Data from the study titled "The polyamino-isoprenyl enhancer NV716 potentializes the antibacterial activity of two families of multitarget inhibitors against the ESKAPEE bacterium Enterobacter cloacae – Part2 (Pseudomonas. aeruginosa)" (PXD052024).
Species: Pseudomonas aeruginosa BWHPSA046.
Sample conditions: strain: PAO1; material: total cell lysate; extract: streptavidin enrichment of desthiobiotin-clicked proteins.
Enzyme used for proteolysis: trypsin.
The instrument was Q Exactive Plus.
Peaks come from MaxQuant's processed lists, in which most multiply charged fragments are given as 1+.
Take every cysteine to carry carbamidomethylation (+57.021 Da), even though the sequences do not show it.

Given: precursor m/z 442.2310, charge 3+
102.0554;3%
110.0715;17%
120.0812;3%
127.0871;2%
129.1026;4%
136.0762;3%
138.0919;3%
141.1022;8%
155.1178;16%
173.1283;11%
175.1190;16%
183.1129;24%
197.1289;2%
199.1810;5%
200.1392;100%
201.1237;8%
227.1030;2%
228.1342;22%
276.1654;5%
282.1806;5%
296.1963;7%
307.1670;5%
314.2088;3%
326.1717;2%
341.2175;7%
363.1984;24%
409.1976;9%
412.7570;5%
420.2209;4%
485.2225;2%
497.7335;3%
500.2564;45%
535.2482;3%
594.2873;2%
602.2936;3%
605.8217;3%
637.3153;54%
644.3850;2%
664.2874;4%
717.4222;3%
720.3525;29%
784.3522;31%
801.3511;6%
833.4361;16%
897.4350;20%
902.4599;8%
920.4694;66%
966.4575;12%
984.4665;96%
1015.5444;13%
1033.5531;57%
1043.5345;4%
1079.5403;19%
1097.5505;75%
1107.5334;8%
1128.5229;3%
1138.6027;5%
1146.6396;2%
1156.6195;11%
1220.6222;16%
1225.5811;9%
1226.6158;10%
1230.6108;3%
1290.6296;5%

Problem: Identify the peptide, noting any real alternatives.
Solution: NLLSLM(+15.99)HHSTR
Conf.: 0.99

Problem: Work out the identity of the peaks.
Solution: 110.0715 [H immonium], 173.1283 [internal LS-28], 175.1190 [y1], 183.1129 [internal LS-18], 200.1392 [a2], 201.1237 [internal LS], 228.1342 [b2], 276.1654 [y2], 296.1963 [internal LLS-18], 314.2088 [internal LLS], 341.2175 [b3], 363.1984 [y3], 500.2564 [y4], 605.8217 [y10^2+], 637.3153 [y5], 720.3525 [y6-64], 784.3522 [y6], 833.4361 [y7-64], 897.4350 [y7], 920.4694 [y8-64], 966.4575 [y8-18], 984.4665 [y8], 1033.5531 [y9-64], 1079.5403 [y9-18], 1097.5505 [y9], 1146.6396 [y10-64]

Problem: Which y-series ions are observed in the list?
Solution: y1, y2, y3, y4, y5, y6, y7, y8, y9 and y10.

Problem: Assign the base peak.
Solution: What appears at m/z 200.1392 is a2, namely the first 2 residues (NL), charge 1+, minus CO.

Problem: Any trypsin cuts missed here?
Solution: There are none.